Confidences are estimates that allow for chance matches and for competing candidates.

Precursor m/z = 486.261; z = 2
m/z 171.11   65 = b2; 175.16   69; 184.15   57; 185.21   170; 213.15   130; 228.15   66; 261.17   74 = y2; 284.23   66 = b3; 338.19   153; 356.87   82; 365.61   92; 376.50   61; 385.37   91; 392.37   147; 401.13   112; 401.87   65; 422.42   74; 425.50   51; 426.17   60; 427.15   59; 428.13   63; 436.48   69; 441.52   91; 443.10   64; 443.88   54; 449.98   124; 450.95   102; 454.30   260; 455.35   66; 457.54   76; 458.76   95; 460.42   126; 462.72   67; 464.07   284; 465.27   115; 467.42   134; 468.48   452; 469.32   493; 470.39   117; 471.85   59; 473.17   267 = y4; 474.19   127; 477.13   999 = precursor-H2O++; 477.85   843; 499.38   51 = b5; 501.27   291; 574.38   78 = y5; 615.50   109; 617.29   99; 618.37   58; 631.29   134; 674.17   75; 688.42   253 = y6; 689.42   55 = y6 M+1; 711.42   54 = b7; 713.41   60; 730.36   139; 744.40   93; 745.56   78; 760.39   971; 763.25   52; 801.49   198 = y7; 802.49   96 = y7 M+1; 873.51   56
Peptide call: GILNTPDNK
Est. probability: 99%
Other contenders: nothing close
Chemical formula: C41H70N12O15
Calculated mass: 970.5084 Da
Bonds covered: 5 of 8
Neutral mass: 970.507 Da
Order not fixed by the main ion series: G1-I2, P6-D7, N8-K9

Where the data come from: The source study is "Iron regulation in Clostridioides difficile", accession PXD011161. Biological source: Clostridioides difficile 050-P50-2011. Experimental condition: material: cells (cytoplasmic proteome); genotype: wild type; treatment: low iron; dose: 0.2 µM iron; time: exponential growth phase; medium: Clostridium difficile minimal medium (CDMM). Cleaved with trypsin. Spectra were recorded on LTQ Orbitrap Elite using CID fragmentation. Fragments were measured at unit resolution, so match them within 0.5 m/z.